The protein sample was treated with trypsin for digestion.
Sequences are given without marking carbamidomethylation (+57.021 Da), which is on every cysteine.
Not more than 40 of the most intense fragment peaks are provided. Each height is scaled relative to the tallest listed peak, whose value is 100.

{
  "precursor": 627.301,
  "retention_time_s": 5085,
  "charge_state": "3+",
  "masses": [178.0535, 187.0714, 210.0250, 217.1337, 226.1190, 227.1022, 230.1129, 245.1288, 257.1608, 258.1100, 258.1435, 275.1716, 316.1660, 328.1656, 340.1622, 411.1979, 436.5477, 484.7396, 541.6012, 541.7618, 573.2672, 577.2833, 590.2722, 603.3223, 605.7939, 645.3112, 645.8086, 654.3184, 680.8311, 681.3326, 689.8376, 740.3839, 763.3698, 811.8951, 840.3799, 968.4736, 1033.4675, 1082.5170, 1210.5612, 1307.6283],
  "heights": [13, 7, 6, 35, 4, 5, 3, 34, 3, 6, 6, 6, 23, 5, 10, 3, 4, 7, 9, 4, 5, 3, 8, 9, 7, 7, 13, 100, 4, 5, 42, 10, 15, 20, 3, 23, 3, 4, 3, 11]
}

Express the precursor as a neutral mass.
Mass (neutral) 1878.881 Da, computed as (m/z − 1.00728) × 3.

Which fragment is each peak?
275.1716 (y2 +QK), 603.3223 (y5 +GRD), 740.3839 (y6 +H), 968.4736 (y8 +PM), 484.7396 (y8++), 1082.5170 (y9 +N), 541.7618 (y9++), 577.2833 (y10++ +A), 605.7939 (y11++ +G), 1307.6283 (y12 +P), 654.3184 (y12++), 689.8376 (y13++ +A), 763.3698 (y14++ +F), 811.8951 (y15++ +P), 541.6012 (y15+++), 258.1100 (b3 +AGE), 573.2672 (b6 +PFA), 257.1608 (y2-H2O), 258.1435 (y2-NH3), 645.3112 (y12-H2O++), 645.8086 (y12-NH3++), 680.8311 (y13-H2O++), 230.1129 (a3), 187.0714 (int GE), 217.1337 (int PF-CO), 226.1190 (int APG), 227.1022 (int EP), 245.1288 (int PF), 316.1660 (int PFA), 340.1622 (int PGAN), 681.3326 (y13-H2O++ isotope)

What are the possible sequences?
AGEPFAPGANPMHGRDQK
Certainty: 99%
Competing matches: -